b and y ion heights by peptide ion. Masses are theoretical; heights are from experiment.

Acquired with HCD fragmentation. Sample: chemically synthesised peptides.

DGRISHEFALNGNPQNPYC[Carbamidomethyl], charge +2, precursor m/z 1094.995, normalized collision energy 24
179.0485	8	y1
439.1646	100	y3
553.2075	36	y4
778.3188	88	y6
795.3744	16	b7
818.8950	8	b15(2+)
875.9164	92	b16(2+)
892.3618	12	y7
924.4428	12	b17(2+)
942.4428	20	b8
949.3832	8	y8
1005.9745	76	b18(2+)
1013.4799	20	b9
1037.4816	24	y18(2+)
1063.4261	28	y9
1126.5640	20	b10
1240.6069	20	b11
1411.6713	72	b13
1636.7826	20	b15
1750.8256	56	b16
1860.8334	12	y16

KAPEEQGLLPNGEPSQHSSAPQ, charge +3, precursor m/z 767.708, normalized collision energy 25
147.0764	15	y1
200.1394	2	b2
244.1292	100	y2
315.1663	7	y3
426.2347	1	b4
427.2243	3	b8(2+)
469.7200	30	y9(2+)
483.7664	2	b9(2+)
617.8250	4	b12(2+)
626.2892	2	y6
668.2998	57	y13(2+)
682.3463	9	b13(2+)
683.3359	3	b6
724.8419	5	y14(2+)
740.3574	6	b7
838.4179	3	b16(2+)
853.4414	19	b8
938.4326	38	y9
950.4634	3	b18(2+)
966.5255	61	b9
993.9794	6	b19(2+)
1029.4979	57	b20(2+)
1087.0115	3	y21(2+)
1124.4967	2	y11
1238.5397	3	y12
1335.5924	7	y13
1363.6852	6	b13

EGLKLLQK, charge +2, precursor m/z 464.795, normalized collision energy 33
147.1128	100	y1
187.0713	22	b2
275.1714	33	y2
300.1554	9	b3
315.2209	14	y5(2+)
371.7629	10	y6(2+)
388.2554	35	y3
400.2737	43	y7(2+)
428.2504	8	b4
501.3395	58	y4
541.3344	32	b5
629.4344	52	y5
654.4185	30	b6
742.5186	11	y6
782.4771	13	b7
799.5400	11	y7